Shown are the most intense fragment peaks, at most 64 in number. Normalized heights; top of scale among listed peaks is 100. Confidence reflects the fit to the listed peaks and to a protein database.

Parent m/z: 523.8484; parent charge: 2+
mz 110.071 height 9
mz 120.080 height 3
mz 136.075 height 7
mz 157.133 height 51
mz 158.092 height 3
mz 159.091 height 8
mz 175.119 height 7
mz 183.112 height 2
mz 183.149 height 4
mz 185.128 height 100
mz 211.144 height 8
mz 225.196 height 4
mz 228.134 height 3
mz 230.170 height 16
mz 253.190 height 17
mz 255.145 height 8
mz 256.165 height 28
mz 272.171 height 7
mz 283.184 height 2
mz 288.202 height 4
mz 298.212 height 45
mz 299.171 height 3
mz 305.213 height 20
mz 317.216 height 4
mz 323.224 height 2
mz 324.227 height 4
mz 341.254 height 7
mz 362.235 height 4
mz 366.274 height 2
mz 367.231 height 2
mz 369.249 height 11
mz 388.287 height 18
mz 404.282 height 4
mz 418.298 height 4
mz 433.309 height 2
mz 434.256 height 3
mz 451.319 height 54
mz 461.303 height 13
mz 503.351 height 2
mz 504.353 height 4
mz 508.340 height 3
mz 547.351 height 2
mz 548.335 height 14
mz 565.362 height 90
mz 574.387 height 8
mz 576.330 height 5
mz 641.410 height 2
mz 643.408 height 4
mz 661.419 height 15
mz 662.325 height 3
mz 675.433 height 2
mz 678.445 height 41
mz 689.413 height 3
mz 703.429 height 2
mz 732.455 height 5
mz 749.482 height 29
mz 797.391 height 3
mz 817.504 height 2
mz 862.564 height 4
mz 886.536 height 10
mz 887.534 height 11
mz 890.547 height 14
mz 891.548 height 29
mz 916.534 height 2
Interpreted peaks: y1 451.319 | y2 565.362 | y3 678.445 | y4 749.482 | y5 862.564 | b2 185.128 | b3 298.212 | b4 369.249 | y1-H2O 433.309 | y2-H2O 547.351 | y2-NH3 548.335 | y3-NH3 661.419 | y4-NH3 732.455 | a2 157.133 | a4 341.254 | internal-LN 228.134 | internal-ALA 256.165 | internal-ALN 299.171 | cleaved tag 305.213
Peptide candidates:
1) LALALNK[TMTpro] (confidence 65%)
2) IALALNK[TMTpro] (confidence 30%)
Measured neutral mass: 1045.682 Da

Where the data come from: Sample: Mus musculus. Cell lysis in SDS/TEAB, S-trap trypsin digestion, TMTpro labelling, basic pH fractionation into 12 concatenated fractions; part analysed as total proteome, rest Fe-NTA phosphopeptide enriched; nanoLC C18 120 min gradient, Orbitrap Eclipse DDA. Sample details: material: chondrocytes; extract: total protein (unenriched); fraction: 12. Protease: trypsin.